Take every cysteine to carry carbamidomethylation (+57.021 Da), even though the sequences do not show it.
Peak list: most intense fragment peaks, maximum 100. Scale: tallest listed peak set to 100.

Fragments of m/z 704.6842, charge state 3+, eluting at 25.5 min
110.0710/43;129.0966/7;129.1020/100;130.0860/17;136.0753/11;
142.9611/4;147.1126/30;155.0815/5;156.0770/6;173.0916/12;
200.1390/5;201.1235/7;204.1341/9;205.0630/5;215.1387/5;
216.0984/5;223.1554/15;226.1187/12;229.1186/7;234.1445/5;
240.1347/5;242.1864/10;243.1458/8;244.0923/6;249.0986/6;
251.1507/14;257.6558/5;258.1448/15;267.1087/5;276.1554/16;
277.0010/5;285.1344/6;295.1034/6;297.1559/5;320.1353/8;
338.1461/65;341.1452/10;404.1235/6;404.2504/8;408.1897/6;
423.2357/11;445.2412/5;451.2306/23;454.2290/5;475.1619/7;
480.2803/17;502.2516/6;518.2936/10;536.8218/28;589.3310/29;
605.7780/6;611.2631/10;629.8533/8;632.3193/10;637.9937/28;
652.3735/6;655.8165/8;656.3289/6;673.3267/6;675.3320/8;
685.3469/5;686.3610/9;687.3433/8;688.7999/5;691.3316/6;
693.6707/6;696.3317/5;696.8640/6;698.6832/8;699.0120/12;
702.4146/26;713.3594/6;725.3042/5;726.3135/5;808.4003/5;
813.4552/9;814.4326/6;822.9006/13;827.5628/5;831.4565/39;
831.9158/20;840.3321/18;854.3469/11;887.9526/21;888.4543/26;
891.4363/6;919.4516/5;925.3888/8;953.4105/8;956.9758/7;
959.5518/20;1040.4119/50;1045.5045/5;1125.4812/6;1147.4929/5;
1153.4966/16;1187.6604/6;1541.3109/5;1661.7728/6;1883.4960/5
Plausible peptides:
1. AEHICNEADLKEIANKEK: high
Monoisotopic mass: 2111.0317 Da
Precursor mass error: -0.4 ppm
Share of listed intensity explained: 71%
Cleavages seen: 16 of 17
Peak annotations:
ion	m/z
y1-H2O	129.1020
b3	338.1461
b9	1040.4119
imm. H	110.0710
y7	831.4565
y1	147.1126
y5	589.3310
y16 3+	637.9937
y9 2+	536.8218
y15 2+ isotope	888.4543
y6	702.4146
b4	451.2306
y15 2+	887.9526
y8	959.5518
y1-NH3	130.0860
y8 2+	480.2803
b10	1153.4966
y2	276.1554
y2-H2O	258.1448
internal HI-CO	223.1554
internal HI	251.1507
y14-NH3 2+	822.9006
a2	173.0916
parent-NH3 3+	699.0120
b4 2+	226.1187
a4	423.2357
b7	854.3469
y4	518.2936
b5	611.2631
internal LK	242.1864
b8	925.3888
b3-H2O	320.1353
y11 2+	629.8533
internal NK	243.1458
y3	404.2504
parent-H2O 3+	698.6832
internal CNEA	475.1619
internal DL	229.1186
internal DL-CO	201.1235
internal EH-H2O	249.0986
y7-NH3	814.4326
y10	1187.6604
internal NE	244.0923
internal CNE	404.1235
internal EH	267.1087
b6	725.3042
internal NE-CO	216.0984

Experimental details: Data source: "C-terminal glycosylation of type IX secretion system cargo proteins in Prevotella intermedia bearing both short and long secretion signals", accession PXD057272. The analysed material came from Prevotella intermedia ATCC 25611 = DSM 20706. The sample: strain: ATCC 25611; medium: brain-heart infusion and tryptic soy broth with hemin, vitamin K and cysteine; time: 24 h growth. The sample was digested using trypsin. Measured on Orbitrap Fusion Lumos.